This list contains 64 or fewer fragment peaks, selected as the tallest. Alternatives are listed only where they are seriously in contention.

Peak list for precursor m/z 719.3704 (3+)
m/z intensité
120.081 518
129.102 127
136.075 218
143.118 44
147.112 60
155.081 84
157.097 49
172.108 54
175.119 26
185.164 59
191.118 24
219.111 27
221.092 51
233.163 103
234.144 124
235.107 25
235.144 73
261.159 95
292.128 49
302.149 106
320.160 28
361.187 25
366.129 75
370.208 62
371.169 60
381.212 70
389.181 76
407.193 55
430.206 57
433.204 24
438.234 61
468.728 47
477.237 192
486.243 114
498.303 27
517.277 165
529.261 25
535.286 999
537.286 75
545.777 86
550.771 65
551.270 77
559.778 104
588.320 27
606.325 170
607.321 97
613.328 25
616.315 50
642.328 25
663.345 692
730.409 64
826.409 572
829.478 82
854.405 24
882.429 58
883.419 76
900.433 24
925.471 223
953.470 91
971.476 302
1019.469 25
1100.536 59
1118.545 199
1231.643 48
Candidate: VGVNKDEGTAFLVYGAPGFSK 99%
From protein: Cholinesterase (BCHE, P06276)
Location: 347-367
Taxon: Homo sapiens
Neutral mass: 2155.089 Da
Order taken from the database: V1-G2, V3-N4, E7-T9
Peaks accounted for:
y1 147.112
y2 234.144
y3 381.212
y4 438.234
y5 535.286
y6 606.325
y7 663.345
y8 826.409
y9 925.471
b2 157.097
b4 370.208
b5 498.303
b6 613.328
b9 900.433
b10 971.476
b10²⁺ 486.243
b11 1118.545
b11²⁺ 559.778
b12²⁺ 616.315
y5-H2O 517.277
b9-H2O 882.429
b9-NH3 883.419
b10-H2O 953.470
b10-H2O²⁺ 477.237
b11-H2O 1100.536
b11-H2O²⁺ 550.771
a2 129.102
internal PG 155.081
internal AF-CO 191.118
internal AF 219.111
internal YG 221.092
internal FL-CO 233.163
internal FS 235.107
internal FL 261.159
internal YGA 292.128
internal PGF 302.149
internal TAF 320.160
internal YGAP 389.181
immonium F 120.081
immonium Y 136.075
b11-H2O²⁺+i 551.270

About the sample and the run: Source species: Homo sapiens. The technique used to fragment the peptides was HCD.